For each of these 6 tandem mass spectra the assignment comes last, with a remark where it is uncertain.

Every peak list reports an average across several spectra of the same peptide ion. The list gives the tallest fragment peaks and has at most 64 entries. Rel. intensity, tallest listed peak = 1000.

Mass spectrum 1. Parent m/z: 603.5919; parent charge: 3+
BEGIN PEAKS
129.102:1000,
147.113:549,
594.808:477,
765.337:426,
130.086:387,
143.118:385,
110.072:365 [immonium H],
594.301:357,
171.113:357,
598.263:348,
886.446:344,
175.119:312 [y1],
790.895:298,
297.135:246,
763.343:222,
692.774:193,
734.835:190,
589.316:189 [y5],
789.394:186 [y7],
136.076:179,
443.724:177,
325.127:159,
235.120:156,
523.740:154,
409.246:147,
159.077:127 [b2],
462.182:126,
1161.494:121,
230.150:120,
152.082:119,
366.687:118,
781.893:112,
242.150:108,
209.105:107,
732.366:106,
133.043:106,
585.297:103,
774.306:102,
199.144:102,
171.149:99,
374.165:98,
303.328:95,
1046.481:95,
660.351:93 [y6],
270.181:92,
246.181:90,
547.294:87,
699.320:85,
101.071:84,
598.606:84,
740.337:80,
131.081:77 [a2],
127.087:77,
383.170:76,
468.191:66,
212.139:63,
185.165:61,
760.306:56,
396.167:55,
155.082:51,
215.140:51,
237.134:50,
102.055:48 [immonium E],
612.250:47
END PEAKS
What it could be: {"TGDEM[Oxidation]HSVM[Oxidation]EAGPM[Oxidation]LR": "probable, 90%"}
Elemental formula: C71H117N21O28S3
Calculated mass: 1807.7539 Da

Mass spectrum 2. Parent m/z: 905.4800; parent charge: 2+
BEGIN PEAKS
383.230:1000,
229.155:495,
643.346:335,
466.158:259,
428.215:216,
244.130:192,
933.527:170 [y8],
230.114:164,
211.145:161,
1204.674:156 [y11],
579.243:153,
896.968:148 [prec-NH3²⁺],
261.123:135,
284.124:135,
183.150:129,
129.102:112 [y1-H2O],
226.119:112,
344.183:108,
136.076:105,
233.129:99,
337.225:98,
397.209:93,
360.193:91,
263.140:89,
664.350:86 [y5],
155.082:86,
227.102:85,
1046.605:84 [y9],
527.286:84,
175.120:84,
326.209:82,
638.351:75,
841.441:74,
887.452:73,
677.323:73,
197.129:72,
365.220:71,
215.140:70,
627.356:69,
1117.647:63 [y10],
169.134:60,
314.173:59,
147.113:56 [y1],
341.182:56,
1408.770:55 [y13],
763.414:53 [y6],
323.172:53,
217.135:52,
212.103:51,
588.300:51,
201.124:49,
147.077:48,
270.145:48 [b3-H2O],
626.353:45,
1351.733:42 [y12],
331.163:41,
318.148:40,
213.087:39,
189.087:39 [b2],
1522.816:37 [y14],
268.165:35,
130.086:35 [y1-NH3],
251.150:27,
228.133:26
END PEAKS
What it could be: {"TSVNGFSALGLVEMTRK": "secure, 99%"}
Elemental formula: C78H132N22O25S
Calculated mass: 1808.9455 Da

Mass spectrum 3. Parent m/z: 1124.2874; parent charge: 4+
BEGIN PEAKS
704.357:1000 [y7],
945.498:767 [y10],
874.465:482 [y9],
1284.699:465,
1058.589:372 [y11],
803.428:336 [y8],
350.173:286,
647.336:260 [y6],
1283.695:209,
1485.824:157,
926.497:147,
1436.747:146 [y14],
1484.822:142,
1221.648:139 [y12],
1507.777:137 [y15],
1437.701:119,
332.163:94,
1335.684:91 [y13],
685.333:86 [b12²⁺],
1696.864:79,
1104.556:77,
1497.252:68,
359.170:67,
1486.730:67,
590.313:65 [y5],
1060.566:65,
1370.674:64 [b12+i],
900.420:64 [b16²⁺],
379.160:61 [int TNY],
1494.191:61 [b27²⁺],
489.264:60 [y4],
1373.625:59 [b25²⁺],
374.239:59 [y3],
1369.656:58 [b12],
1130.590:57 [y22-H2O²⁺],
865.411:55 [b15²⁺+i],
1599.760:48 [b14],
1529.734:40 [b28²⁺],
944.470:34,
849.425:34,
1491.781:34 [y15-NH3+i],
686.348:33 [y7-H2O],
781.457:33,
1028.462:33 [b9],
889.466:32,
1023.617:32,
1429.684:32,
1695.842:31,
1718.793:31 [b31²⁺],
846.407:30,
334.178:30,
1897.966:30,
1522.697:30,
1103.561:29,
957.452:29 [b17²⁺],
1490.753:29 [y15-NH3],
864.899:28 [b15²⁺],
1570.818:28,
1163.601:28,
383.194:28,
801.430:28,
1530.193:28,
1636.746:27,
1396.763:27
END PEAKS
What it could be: {"TPGREDKEDEIVTEEANSN[Deamidated]TEEGLTQLATNYIAAVGGTDNLK": "favoured, 65%", "TPGREDKEDEIVTEEAN[Deamidated]SNTEEGLTQLATNYIAAVGGTDNLK": "outside chance, 25%"}
The fragments leave the site open.

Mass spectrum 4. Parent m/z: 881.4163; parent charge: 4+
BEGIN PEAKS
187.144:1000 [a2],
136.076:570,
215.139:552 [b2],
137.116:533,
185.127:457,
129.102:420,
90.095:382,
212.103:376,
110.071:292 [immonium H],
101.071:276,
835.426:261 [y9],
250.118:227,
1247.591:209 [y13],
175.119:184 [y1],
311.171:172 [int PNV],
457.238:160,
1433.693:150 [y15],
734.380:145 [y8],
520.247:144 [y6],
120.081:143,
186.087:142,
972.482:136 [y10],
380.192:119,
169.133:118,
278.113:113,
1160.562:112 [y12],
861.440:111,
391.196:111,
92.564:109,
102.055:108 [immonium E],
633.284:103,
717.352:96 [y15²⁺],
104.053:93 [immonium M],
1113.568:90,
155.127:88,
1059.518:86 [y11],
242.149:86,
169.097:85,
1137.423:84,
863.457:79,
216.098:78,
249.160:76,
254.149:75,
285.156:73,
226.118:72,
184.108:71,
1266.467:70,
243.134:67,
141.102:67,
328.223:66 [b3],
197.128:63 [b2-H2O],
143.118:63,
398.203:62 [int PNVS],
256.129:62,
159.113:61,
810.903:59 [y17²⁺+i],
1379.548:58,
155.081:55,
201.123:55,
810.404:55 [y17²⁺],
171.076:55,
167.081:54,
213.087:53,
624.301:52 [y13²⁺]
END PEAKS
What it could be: {"TLLEGEESRMSGECAPNVSVSVSTSHTTISGGGSR": "probable, 90%"}
Elemental formula: C141H236N44O57S2
Calculated mass: 3521.6362 Da

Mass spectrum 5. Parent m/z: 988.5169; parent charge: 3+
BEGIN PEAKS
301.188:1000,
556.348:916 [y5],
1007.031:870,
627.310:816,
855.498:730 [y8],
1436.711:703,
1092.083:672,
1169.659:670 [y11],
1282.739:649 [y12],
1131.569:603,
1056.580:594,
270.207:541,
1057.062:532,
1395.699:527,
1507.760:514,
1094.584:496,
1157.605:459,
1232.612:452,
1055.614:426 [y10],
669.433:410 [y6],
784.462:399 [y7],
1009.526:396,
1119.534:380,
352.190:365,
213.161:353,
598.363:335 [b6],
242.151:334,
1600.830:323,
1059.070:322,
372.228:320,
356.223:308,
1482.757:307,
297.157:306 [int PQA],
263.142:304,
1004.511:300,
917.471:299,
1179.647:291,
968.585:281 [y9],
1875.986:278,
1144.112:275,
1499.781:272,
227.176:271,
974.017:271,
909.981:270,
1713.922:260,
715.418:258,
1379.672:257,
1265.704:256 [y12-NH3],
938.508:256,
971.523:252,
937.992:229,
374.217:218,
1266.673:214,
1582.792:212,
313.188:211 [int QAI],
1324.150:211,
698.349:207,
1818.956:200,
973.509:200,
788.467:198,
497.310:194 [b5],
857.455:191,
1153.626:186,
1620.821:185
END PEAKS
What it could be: {"TGKPITPEAEN[Deamidated]AADWVLNSLADLPQAIK": "probable, 85%", "anything else": "outside chance, 15%"}
Elemental formula: C132H211N33O44
Calculated mass: 2962.5288 Da

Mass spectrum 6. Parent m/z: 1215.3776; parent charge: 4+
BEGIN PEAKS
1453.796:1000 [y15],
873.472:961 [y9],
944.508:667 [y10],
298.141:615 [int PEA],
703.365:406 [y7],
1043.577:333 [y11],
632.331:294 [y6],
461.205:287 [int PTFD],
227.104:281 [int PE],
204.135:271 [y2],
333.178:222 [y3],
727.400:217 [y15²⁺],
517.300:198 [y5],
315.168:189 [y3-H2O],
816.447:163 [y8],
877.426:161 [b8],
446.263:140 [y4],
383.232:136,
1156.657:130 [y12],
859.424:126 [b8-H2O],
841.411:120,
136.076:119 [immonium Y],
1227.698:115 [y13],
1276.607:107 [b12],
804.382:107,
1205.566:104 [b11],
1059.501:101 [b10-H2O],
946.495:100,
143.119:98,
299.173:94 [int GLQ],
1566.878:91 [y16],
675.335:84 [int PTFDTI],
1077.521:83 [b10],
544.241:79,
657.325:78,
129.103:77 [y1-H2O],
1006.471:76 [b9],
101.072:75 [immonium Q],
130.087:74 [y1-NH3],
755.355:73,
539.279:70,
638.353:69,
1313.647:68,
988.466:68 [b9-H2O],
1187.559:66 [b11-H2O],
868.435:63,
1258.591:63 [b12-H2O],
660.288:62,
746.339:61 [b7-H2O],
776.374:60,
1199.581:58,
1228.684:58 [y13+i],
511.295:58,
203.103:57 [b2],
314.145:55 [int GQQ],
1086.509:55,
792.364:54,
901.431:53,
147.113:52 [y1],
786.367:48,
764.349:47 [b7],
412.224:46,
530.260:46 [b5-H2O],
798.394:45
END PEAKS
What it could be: {"TTPTFDTIEAQASYGIGLQVGQQLSESGLEGLLPEALVAGIADALEGK": "probable, 90%"}
Elemental formula: C214H345N53O75
Calculated mass: 4857.4812 Da

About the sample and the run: The sample was prepared from Escherichia coli. Tandem mass spectra were obtained by HCD.